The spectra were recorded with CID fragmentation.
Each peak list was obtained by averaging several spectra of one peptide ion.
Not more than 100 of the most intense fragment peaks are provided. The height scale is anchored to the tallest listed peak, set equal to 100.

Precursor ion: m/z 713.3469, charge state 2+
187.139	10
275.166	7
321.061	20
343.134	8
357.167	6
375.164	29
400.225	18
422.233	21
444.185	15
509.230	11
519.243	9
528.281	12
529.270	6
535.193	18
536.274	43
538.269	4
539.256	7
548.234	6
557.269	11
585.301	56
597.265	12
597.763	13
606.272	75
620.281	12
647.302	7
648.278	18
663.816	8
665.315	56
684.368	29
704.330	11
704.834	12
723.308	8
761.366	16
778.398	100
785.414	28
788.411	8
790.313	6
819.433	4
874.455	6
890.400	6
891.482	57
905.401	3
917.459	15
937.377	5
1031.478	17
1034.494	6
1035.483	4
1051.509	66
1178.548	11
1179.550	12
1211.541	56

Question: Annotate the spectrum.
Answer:
275.166: y2 +QK
422.233: y3 +F
536.274: y4 +N
665.315: y5 +E
778.398: y6 +L
891.482: y7 +I
1051.509: y8 +C[Carbamidomethyl]
1211.541: y9 +C[Carbamidomethyl]
606.272: y9 2+
375.164: b3 +TLC[Carbamidomethyl]
535.193: b4 +C[Carbamidomethyl]
648.278: b5 +I
890.400: b7 +LE
519.243: y4-NH3
647.302: y5-H2O
874.455: y7-NH3
1034.494: y8-NH3
597.265: y9-H2O 2+
597.763: y9-NH3 2+
187.139: a2
620.281: a5
704.330: parent-H2O 2+
321.061: C[Carbamidomethyl]C[Carbamidomethyl] internal
357.167: LEN internal
704.834: parent-H2O 2+ iso1
1035.483: y8-NH3 iso1

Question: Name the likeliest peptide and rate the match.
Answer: TLC[Carbamidomethyl]C[Carbamidomethyl]ILENFQK (0.99)

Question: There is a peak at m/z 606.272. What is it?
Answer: The peak at m/z 606.272 is the ion y9 2+, which here means the last 9 residues (CCILENFQK), charge 2+.

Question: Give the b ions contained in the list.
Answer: b3, b4, b5 and b7.